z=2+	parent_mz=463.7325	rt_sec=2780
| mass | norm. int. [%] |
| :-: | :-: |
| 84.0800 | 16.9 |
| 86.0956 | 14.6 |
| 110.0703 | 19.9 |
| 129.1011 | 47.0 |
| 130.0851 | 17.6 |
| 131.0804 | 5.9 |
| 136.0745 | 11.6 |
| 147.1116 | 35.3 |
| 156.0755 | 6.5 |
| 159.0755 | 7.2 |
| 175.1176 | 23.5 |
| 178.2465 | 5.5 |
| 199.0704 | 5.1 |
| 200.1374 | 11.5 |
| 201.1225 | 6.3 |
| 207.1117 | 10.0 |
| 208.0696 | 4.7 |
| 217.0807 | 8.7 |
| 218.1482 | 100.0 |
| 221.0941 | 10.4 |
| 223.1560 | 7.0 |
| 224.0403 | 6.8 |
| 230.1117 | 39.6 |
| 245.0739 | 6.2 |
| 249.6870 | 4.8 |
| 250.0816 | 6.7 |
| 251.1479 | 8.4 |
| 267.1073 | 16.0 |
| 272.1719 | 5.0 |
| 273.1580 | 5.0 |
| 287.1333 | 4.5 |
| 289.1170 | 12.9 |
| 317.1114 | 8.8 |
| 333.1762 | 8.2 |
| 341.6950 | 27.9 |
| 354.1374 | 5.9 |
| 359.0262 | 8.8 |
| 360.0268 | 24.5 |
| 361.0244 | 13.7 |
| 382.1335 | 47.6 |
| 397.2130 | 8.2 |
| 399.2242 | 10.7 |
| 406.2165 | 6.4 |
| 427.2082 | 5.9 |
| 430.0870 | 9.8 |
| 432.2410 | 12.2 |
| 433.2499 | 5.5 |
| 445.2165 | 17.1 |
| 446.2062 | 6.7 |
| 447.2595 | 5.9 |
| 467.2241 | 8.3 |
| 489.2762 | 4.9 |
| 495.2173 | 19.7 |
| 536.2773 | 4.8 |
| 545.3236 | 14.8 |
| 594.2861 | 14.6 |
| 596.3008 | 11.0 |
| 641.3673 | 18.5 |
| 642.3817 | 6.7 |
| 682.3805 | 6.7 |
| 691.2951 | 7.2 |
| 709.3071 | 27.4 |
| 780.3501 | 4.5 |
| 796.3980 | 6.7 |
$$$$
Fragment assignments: 147.1116 [y1 +K] | 218.1482 [y2 +A] | 333.1762 [y3 +D] | 432.2410 [y4 +V] | 545.3236 [y5 +I] | 682.3805 [y6 +H] | 341.6950 [y6++] | 406.2165 [y7++ +E] | 245.0739 [b2 +N(deam)E] | 382.1335 [b3 +H] | 495.2173 [b4 +I] | 594.2861 [b5 +V] | 709.3071 [b6 +D] | 780.3501 [b7 +A] | 129.1011 [y1-H2O] | 130.0851 [y1-NH3] | 200.1374 [y2-H2O] | 201.1225 [y2-NH3] | 397.2130 [y7-H2O++] | 691.2951 [b6-H2O] | 217.0807 [a2] | 354.1374 [a3] | 467.2241 [a4] | 251.1479 [HI internal] | 267.1073 [EH internal] | 84.0800 [imm. K-NH3] | 86.0956 [imm. L/I] | 110.0703 [imm. H]
Peptide call: N(deam)EHIVDAK
Conf.: 99%
Mods: deamidation on N1
Theoretical neutral mass: 925.4505 Da
Bonds covered: 7 of 7
Observed mass: 925.450 Da

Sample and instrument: The sample: organism: Saccharomyces cerevisiae. The proteins underwent trypsin digestion. Fragmentation was carried out by HCD.